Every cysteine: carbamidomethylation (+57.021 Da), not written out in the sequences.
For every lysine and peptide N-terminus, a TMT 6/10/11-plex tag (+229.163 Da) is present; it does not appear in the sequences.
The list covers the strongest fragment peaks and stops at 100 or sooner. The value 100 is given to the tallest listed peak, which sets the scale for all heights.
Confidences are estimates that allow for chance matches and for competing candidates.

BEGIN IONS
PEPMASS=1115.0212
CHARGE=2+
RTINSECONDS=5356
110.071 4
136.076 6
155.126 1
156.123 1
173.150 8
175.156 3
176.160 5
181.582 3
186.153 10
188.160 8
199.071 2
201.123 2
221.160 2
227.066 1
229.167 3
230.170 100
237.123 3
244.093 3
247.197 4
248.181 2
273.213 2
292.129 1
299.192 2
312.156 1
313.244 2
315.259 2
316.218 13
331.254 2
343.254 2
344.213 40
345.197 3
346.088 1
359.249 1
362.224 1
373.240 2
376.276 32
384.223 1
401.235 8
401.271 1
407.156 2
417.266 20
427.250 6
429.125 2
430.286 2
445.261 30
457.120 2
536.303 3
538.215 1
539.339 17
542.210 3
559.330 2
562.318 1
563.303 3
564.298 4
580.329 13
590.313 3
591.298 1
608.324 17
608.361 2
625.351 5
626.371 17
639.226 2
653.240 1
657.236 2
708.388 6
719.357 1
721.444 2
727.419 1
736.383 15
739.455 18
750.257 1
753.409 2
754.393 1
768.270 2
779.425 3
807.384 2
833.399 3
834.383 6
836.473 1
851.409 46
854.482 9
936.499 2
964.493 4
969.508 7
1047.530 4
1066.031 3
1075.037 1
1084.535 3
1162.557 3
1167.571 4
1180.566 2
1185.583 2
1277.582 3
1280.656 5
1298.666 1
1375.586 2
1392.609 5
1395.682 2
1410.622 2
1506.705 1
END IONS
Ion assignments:
ion	m/z
y1	376.276
y2	539.339
y3	626.371
y4	739.455
y5	854.482
y6	969.508
y7	1084.535
b1	344.213
b2	445.261
b3	608.324
b4	736.383
b5	851.409
b6	964.493
y1-NH3	359.249
y3-H2O	608.361
y4-H2O	721.444
y5-H2O	836.473
y8-H3PO4	1167.571
y9-H3PO4	1280.656
y10-H3PO4	1395.682
b2-H2O	427.250
b3-H2O	590.313
b3-NH3	591.298
b4-NH3	719.357
b5-H2O	833.399
b5-NH3	834.383
b7-H3PO4	1047.530
b8-H3PO4	1162.557
b9-H3PO4	1277.582
b10-H3PO4	1392.609
a1	316.218
a2	417.266
a3	580.329
a4	708.388
a6	936.499
p-H3PO4(2+)	1066.031
LS internal	201.123
QD internal	244.093
YQ internal	292.129
DDD internal	346.088
YQD internal	407.156
Y immonium	136.076
cleaved tag	230.170
Leading candidate: NTYQDIT[Phospho]DDDLSYK (confident)
Modified residues: phosphorylation on T7; Molecular formula: C88[13C]8H148N19[15N]2O37P; Mass error: -0.6 ppm; Matched intensity: 77%; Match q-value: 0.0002; Protein match: Maspardin (PF3D7_1441600, Q8IL54); Observed mass: 2228.028 Da; Order taken from the database: none

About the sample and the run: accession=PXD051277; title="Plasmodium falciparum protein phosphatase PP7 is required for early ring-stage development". The specimen is from Plasmodium falciparum 3D7. Sample details: strain: 3D7 DiCre PP7-HA:loxP; material: schizonts (saponin-lysed parasite pellet); medium: RPMI 1640 with Albumax II in human erythrocytes; extract: SMOAC phosphopeptide enrichment, basic reversed-phase fractionation; tmt channels: vehicle (DMSO) vs rapamycin-induced PP7 disruption, 5 each; fraction: fraction 4. The protease here was trypsin. The mass spectrometer used was Orbitrap Eclipse, with HCD as the fragmentation method.